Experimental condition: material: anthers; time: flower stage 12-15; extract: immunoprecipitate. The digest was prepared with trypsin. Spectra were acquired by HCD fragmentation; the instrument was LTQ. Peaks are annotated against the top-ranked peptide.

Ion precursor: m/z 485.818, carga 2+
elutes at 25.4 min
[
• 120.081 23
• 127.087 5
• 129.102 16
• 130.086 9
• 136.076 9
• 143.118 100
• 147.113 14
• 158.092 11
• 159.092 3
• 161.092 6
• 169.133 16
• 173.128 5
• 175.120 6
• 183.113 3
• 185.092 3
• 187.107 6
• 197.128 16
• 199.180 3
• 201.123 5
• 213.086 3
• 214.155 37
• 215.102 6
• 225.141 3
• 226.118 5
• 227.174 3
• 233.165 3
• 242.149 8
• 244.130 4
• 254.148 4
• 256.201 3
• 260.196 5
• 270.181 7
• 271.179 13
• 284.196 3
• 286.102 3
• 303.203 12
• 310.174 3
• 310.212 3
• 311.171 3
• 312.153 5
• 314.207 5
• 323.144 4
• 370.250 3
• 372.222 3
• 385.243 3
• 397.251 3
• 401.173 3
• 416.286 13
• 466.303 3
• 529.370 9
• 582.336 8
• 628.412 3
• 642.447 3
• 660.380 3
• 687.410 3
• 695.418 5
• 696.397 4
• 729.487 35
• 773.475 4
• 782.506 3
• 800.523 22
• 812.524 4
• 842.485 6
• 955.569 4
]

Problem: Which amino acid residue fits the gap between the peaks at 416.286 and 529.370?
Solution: The residue matching the gap of 113.084 is leucine or isoleucine (L/I), residue mass 113.084.

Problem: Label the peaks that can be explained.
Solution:
ion	m/z
a1+	143.118
a2+	214.155
y7+	729.487
y8+	800.523
y1-H2O+	129.102
y1+	147.113
y4+	416.286
y3+	303.203
y1-NH3+	130.086
y5+	529.370
b2+	242.149
LGV internal	270.181
SII internal	314.207
SI internal	201.123
SI-CO internal	173.128
y8-H2O+	782.506
b3-H2O+	311.171
SI-H2O internal	183.113
II-CO internal	199.180
ILG internal	284.196
ASII internal	385.243
II internal	227.174

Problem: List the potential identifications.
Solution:
* (cam)-LASIILGVK - probable

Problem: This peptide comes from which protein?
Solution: Galactokinase (GAL1, Q9SEE5), residues 271 to 279 (other genes whose proteins hold it: 2).

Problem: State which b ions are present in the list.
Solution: b2.

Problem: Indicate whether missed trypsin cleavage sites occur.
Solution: There are none.

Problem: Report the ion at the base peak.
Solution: Peak m/z 143.118 -> a1+: the first residue (L), charge 1+, minus CO.